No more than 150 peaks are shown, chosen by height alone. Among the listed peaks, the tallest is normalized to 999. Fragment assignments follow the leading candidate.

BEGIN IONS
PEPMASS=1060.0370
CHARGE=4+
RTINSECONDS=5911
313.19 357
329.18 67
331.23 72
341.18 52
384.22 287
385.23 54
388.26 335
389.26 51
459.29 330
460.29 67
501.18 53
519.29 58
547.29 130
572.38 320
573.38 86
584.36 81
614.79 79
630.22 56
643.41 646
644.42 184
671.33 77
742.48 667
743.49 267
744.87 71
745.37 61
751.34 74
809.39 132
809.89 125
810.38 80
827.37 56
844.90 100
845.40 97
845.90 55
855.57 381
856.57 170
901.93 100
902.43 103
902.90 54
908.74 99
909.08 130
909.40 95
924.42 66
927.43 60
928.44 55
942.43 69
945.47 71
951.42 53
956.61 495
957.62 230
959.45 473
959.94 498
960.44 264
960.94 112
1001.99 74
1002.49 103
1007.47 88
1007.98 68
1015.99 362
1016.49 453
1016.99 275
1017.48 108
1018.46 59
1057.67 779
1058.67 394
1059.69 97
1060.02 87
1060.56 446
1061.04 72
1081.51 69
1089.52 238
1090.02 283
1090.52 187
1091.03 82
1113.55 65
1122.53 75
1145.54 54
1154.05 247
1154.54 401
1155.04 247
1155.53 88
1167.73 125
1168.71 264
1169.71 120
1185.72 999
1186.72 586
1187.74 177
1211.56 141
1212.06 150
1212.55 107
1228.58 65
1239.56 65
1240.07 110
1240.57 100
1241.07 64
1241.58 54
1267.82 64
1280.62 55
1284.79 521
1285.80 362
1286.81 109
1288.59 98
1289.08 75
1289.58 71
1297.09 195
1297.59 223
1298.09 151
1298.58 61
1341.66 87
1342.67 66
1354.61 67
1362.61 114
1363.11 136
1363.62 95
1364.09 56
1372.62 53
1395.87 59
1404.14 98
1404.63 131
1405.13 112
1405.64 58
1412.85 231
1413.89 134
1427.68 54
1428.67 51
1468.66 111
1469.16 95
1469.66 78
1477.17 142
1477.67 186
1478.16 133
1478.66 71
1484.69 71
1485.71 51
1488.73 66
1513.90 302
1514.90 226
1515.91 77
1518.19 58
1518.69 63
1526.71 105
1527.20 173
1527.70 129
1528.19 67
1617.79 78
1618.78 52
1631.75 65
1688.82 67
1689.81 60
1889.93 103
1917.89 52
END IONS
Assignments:
331.23	y3
388.26	y4
459.29	y5
572.38	y6
643.41	y7
742.48	y8
855.57	y9
956.61	y10
1057.67	y11
1185.72	y12
1284.79	y13
1412.85	y14
1513.90	y15
313.19	b3
384.22	b4
547.29	b5
751.34	b7
1113.55	b10
1228.58	b11
614.79	b11 2+
1341.66	b12
671.33	b12 2+
1488.73	b13
744.87	b13 2+
1617.79	b14
809.39	b14 2+
1688.82	b15
844.90	b15 2+
901.93	b16 2+
1917.89	b17
959.45	b17 2+
1015.99	b18 2+
1089.52	b19 2+
1154.05	b20 2+
1211.56	b21 2+
1240.07	b22 2+
1297.09	b23 2+
1362.61	b24 2+
908.74	b24 3+
942.43	b25 3+
1477.17	b26 2+
1526.71	b27 2+
1889.93	b34 2+
1167.73	y12-H2O
1168.71	y12-NH3
584.36	y12-H2O 2+
1007.47	b18-NH3 2+
1145.54	b20-NH3 2+
1288.59	b23-NH3 2+
1404.14	b25-H2O 2+
1468.66	b26-NH3 2+
1518.19	b27-NH3 2+
519.29	a5
329.18	int. TQV
385.23	b4 iso1
389.26	y4 iso1
460.29	y5 iso1
573.38	y6 iso1
644.42	y7 iso1
743.49	y8 iso1
745.37	b13 2+ iso1
809.89	b14 2+ iso1
810.38	b14 2+ iso2
845.40	b15 2+ iso1
845.90	b15 2+ iso2
856.57	y9 iso1
902.43	b16 2+ iso1
909.08	b24 3+ iso1
957.62	y10 iso1
959.94	b17 2+ iso1
960.44	b17 2+ iso2
960.94	b17 2+ iso3
1007.98	b18-NH3 2+ iso1
1016.49	b18 2+ iso1
1016.99	b18 2+ iso2
1017.48	b18 2+ iso3
1058.67	y11 iso1
1090.02	b19 2+ iso1
1090.52	b19 2+ iso2
1091.03	b19 2+ iso3
1169.71	y12-NH3 iso1
1186.72	y12 iso1
1187.74	y12 iso2
1212.06	b21 2+ iso1
1212.55	b21 2+ iso2
1240.57	b22 2+ iso1
1241.07	b22 2+ iso2
1285.80	y13 iso1
1286.81	y13 iso2
1289.08	b23-NH3 2+ iso1
1289.58	b23-NH3 2+ iso2
1297.59	b23 2+ iso1
1298.09	b23 2+ iso2
1342.67	b12 iso1
1363.11	b24 2+ iso1
1363.62	b24 2+ iso2
1404.63	b25-H2O 2+ iso1
1405.13	b25-H2O 2+ iso2
1405.64	b25-H2O 2+ iso3
1469.16	b26-NH3 2+ iso1
1469.66	b26-NH3 2+ iso2
1477.67	b26 2+ iso1
1478.16	b26 2+ iso2
1478.66	b26 2+ iso3
1514.90	y15 iso1
1515.91	y15 iso2
1518.69	b27-NH3 2+ iso1
1527.20	b27 2+ iso1
1527.70	b27 2+ iso2
1528.19	b27 2+ iso3
1618.78	b14 iso1
1689.81	b15 iso1
Top candidate: AIQAYGM(ox)KPHDIFEANDLFEN(deam)GNMTQVQTTLVALAGLAK
Match confidence: 0.90
Mods: oxidation on M7 and deamidation on N21
Formula: C187H294N48O60S2
Bond coverage: 31 of 38
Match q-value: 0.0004
Protein match: Calponin-3 (CNN3, Q15417)
Location: 92-130
Taxon: Homo sapiens
Observed mass: 4236.119 Da
Residues the ladder does not order: A1-Q3, G6-M7, K8-H10, L37-K39

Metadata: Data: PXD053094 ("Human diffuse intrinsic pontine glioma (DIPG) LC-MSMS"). The biological material was derived from Homo sapiens. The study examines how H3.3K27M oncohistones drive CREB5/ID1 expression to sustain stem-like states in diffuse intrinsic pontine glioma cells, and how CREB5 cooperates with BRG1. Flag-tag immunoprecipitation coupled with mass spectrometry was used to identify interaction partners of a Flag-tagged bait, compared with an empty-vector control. Sample conditions: material: anti-Flag immunoprecipitate from whole-cell lysate; extract: Flag affinity pull-down, SDS-PAGE gel bands. Proteins were digested with trypsin. Acquisition: HCD on Q Exactive HF.